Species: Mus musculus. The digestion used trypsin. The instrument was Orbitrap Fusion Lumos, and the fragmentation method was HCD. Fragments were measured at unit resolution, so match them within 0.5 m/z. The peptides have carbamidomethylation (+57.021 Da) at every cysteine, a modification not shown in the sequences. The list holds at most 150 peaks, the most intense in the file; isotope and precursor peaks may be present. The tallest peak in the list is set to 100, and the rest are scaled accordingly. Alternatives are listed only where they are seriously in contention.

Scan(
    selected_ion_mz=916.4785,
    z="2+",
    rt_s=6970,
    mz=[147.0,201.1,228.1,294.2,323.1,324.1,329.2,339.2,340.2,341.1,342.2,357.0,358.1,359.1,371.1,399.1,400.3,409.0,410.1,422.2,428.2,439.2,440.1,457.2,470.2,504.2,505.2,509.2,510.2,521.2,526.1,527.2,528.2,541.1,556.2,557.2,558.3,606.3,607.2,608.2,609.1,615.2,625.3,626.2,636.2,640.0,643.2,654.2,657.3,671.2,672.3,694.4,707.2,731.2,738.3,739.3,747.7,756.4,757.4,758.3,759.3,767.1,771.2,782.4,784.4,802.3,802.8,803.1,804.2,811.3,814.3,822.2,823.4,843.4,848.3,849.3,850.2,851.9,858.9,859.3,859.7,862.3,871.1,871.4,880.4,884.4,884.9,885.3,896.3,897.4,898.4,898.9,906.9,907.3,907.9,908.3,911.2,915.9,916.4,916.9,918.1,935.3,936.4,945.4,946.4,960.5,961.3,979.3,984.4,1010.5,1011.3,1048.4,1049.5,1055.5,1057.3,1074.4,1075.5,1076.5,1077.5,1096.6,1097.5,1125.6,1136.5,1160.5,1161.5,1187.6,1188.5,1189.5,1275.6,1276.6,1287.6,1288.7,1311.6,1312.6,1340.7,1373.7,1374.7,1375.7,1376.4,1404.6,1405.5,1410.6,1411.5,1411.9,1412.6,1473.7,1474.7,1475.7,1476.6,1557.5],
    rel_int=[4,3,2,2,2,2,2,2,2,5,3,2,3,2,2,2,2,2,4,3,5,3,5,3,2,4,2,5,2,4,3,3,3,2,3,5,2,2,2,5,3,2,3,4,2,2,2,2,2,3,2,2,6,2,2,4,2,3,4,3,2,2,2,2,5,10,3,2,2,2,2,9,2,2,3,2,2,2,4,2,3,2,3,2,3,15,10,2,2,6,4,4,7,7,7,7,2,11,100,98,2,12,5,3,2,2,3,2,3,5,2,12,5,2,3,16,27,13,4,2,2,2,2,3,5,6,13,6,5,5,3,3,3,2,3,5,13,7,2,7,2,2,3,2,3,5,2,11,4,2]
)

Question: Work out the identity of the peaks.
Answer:
147.0 → y1 +K
521.2 → y4 +M(ox)NI
636.2 → y5 +D
707.2 → y6 +A
822.2 → y7 +D
935.3 → y8 +L
1048.4 → y9 +L
1161.5 → y10 +L
1275.6 → y11 +N
1404.6 → y12 +E
1475.7 → y13 +A
738.3 → y13++
802.3 → y14++ +K
858.9 → y15++ +L
428.2 → b4
557.2 → b5 +E
671.2 → b6 +N
784.4 → b7 +L
897.4 → b8 +L
1010.5 → b9 +L
1125.6 → b10 +D
1311.6 → b12 +AD
339.2 → b3-H2O
340.2 → b3-NH3
410.1 → b4-H2O
654.2 → b6-NH3
880.4 → b8-NH3
201.1 → a2
329.2 → a3
643.2 → a6
756.4 → a7
907.3 → p-H2O++
558.3 → b5 iso1
823.4 → y7 iso1
936.4 → y8 iso1
1011.3 → b9 iso1
1049.5 → y9 iso1
1312.6 → b12 iso1
1405.5 → y12 iso1
1476.6 → y13 iso1

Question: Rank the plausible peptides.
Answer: DLKAENLLLDADM(ox)NIK (prob. 99%)

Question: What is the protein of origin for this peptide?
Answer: Serine/threonine-protein kinase MARK1 (Mark1, Q8VHJ5), residues 182 to 197; number of other genes with the same peptide: 2.

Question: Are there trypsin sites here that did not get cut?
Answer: The enzyme failed to cut after K3, giving a count of 1.

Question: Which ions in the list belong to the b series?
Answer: b4, b5, b6, b7, b8, b9, b10 and b12.